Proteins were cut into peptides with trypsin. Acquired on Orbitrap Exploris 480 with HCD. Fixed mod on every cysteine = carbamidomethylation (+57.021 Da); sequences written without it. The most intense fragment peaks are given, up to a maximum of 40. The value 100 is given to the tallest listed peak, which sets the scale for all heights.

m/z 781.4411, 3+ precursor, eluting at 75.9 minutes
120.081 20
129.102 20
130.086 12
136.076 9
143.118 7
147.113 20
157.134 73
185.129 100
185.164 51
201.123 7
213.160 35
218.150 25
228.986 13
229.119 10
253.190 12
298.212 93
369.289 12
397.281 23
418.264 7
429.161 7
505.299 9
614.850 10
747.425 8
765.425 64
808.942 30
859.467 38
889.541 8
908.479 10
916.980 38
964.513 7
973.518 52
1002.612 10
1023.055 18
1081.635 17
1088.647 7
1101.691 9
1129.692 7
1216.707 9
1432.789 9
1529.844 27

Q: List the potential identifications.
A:
* AILVLDTSPSEEVLKEISSLAK | 99%

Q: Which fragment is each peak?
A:
129.102  y1-H2O
130.086  y1-NH3
147.113  y1
157.134  a2
185.129  b2
185.164  int. LV-CO
201.123  y2-NH3
213.160  int. LV
218.150  y2
229.119  int. LD
298.212  b3
369.289  a4
397.281  b4
418.264  y4
505.299  y5
747.425  y7
765.425  y14++
808.942  y15++
859.467  y16++
916.980  y17++
964.513  y18-H2O++
973.518  y18++
1023.055  y19++
1216.707  y11
1432.789  y13
1529.844  y14

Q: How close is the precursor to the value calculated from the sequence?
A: With a calculated m/z of 781.4403, the error comes to +1.0 ppm.

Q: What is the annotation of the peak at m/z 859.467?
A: m/z 859.467 is y16++: the last 16 residues (TSPSEEVLKEISSLAK), charge 2+.

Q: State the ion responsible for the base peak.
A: It is b2 at m/z 185.129: the first 2 residues (AI), charge 1+.

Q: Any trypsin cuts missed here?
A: The chain stayed uncut after K15, which makes 1.